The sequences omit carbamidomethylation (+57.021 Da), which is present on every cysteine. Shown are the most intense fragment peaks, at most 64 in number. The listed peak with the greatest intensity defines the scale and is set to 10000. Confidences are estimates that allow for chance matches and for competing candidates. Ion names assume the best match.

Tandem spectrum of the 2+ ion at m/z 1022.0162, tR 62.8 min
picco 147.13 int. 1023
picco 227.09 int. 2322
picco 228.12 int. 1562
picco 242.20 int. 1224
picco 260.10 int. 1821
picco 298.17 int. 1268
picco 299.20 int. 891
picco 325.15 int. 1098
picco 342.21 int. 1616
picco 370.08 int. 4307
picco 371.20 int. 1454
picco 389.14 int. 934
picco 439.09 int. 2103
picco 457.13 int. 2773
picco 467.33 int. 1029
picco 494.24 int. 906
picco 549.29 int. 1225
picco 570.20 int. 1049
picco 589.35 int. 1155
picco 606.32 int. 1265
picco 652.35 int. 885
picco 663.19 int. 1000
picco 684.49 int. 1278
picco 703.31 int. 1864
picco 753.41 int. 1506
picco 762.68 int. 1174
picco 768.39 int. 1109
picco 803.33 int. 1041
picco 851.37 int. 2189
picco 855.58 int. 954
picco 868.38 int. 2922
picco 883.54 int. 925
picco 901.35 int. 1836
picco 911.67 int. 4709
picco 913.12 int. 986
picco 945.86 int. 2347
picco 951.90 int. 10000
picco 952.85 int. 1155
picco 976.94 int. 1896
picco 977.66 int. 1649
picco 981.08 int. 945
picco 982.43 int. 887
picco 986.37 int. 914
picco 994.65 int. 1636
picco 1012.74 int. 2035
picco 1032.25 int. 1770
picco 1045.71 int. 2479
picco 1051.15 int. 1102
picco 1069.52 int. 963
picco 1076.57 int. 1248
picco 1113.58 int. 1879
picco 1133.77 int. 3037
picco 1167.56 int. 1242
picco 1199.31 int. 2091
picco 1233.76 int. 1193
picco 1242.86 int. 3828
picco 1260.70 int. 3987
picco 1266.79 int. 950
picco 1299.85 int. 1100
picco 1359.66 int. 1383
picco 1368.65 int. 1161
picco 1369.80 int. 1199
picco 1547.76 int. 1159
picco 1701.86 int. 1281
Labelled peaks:
228.12 → b2
325.15 → b3-NH3
342.21 → b3
684.49 → b7
768.39 → y6
851.37 → y15 2+
883.54 → y7
1113.58 → y9
1260.70 → y10
1359.66 → y11
1547.76 → y13
1701.86 → y15
Top candidate: LNNPGSTVFTEDCNILLK[Label:13C(6)15N(2)] (0.99)
Modifications: a heavy SILAC label on K18; Precursor mass error: -2.7 ppm; Share of listed intensity explained: 17%; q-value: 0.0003; Protein: DNA (cytosine-5)-methyltransferase 1 (DNMT1, P26358); Precursor neutral mass: 2042.018 Da; Order not shown by the fragments: L1-N2, P4-G5, S6-T7, T10-E11, C13-K18

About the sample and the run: In terms of species, the sample is from Homo sapiens. Sample details: strain: HEK293 Flp-In T-REx; material: whole cell lysate; medium: SILAC DMEM high glucose with 10% dialyzed FBS; time: 72 h after siRNA transfection; silac mix: TRABD siRNA versus non-targeting siRNA. Proteins were cut into peptides with trypsin. Spectra from Orbitrap Ascend, fragmentation method HCD. Low-resolution MS/MS; allow 0.5 m/z on fragment masses.